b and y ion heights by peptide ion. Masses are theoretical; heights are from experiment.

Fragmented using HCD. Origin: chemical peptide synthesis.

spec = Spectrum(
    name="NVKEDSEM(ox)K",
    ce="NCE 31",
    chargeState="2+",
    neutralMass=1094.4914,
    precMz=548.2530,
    data={147.1128: (19, "y1+"), 214.1186: (33, "b2+"), 294.1482: (32, "y2+"), 342.2136: (2, "b3+"), 401.6825: (4, "b7++"), 441.6973: (74, "y7++"), 471.2562: (9, "b4+"), 491.2315: (24, "y8++"), 510.2228: (24, "y4+"), 586.2831: (14, "b5+"), 625.2498: (21, "y5+"), 754.2924: (68, "y6+"), 802.3577: (16, "b7+"), 882.3873: (100, "y7+")}
)

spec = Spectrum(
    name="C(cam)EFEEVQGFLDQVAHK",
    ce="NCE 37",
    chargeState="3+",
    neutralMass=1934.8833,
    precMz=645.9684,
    data={147.1128: (23, "y1+"), 284.1717: (86, "y2+"), 290.0805: (100, "b2+"), 349.1850: (3, "y6++"), 355.2088: (65, "y3+"), 405.7271: (7, "y7++"), 437.1489: (58, "b3+"), 454.2773: (29, "y4+"), 479.2613: (5, "y8++"), 507.7720: (3, "y9++"), 566.1915: (37, "b4+"), 582.3358: (35, "y5+"), 695.2341: (52, "b5+"), 697.3628: (79, "y6+"), 794.3026: (13, "b6+"), 810.4468: (59, "y7+"), 957.5153: (19, "y8+"), 979.3826: (7, "b8+"), 1014.5367: (68, "y9+"), 1142.5953: (9, "y10+"), 1241.6637: (3, "y11+")}
)

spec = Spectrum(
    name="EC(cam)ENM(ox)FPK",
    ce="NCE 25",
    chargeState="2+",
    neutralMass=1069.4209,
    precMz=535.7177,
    data={147.1128: (21, "y1+"), 244.1656: (100, "y2+"), 290.0805: (18, "b2+"), 391.1811: (4, "y6++"), 391.2340: (48, "y3+"), 419.1231: (1, "b3+"), 471.1964: (29, "y7++"), 538.2694: (25, "y4+"), 652.3123: (70, "y5+"), 680.2014: (2, "b5+"), 781.3549: (90, "y6+"), 827.2698: (2, "b6+"), 941.3856: (5, "y7+")}
)

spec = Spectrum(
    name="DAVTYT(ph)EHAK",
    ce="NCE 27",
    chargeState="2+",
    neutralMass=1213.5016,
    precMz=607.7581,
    data={147.1128: (5, "y1+"), 187.0713: (55, "b2+"), 218.1499: (4, "y2+"), 286.1397: (34, "b3+"), 355.2088: (6, "y3+"), 387.1874: (16, "b4+"), 414.6680: (2, "y6++"), 465.1919: (21, "y7++"), 484.2514: (8, "y4+"), 514.7261: (38, "y8++"), 665.2654: (10, "y5+"), 828.3287: (27, "y6+"), 929.3765: (100, "y7+"), 997.3663: (2, "b8+"), 1028.4448: (13, "y8+"), 1068.4034: (3, "b9+")}
)